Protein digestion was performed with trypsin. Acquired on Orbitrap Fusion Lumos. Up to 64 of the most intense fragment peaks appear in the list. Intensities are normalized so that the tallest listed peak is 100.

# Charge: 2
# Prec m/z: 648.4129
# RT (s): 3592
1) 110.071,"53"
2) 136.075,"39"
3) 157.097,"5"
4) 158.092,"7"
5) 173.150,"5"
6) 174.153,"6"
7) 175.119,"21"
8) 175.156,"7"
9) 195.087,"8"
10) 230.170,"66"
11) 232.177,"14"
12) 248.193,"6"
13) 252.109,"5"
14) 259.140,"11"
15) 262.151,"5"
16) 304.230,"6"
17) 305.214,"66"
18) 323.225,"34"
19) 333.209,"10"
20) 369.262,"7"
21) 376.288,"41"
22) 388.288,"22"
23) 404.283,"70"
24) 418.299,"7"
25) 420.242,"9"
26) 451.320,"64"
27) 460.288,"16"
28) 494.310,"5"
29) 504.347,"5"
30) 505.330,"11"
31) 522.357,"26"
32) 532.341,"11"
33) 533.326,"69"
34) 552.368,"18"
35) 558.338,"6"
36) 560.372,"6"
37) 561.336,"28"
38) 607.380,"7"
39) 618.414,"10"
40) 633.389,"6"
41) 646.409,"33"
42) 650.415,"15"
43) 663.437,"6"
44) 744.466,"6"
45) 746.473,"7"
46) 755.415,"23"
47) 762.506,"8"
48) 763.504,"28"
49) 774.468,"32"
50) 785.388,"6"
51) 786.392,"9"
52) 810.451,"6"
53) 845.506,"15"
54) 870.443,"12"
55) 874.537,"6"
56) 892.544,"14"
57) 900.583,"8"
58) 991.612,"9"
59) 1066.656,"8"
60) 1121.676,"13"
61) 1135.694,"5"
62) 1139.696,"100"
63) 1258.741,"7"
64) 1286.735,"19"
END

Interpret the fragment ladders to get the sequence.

The precursor at m/z 648.4129, charge 2+, has a neutral mass of 1294.811 Da.

Here is the y series, read from the C-terminus and starting from water plus a proton (19.018):
y1 451.320: +432.302 = K(+304.21)
y2 522.357: +71.037 = A
y ion 650.415: +128.058 = a mass that would fit Q, or A + G
y ion 763.504: +113.089 = L/I
y ion 892.544: +129.040 = E
From the final y ion to the whole peptide (MH+): 403.27 = V with the terminal +304.21

We read the b series from the N-terminus, starting from a proton (1.007):
b1 404.283: +403.276 = V with the terminal +304.21
b2 533.326: +129.043 = E
b3 646.409: +113.083 = L/I
b ion 774.468: +128.059 = a mass that would fit Q, or A + G
b ion 845.506: +71.038 = A
From the final b ion to the full peptide (MH+, water subtracted): 432.30 = K(+304.21)

What the steps support is [TMTpro]-VEL(128.059 Da)AK[TMTpro]; they leave the rest open. L stands for leucine or isoleucine, which have the same mass.

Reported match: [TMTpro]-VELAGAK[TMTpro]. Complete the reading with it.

The gap of 128.059 is AG, calculated 128.059.
Whole peptide: calculated 1294.811 Da, measured 1294.811.

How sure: confident
Peaks accounted for:
* 305.214 = tag ion
* 376.288 = a1
* 404.283 = b1
* 451.320 = y1
* 504.347 = y2-H2O
* 505.330 = a2
* 522.357 = y2
* 533.326 = b2
* 618.414 = a3
* 633.389 = y4-NH3
* 646.409 = b3
* 650.415 = y4
* 746.473 = y5-NH3
* 763.504 = y5
* 774.468 = b5
* 845.506 = b6
* 874.537 = y6-H2O
* 892.544 = y6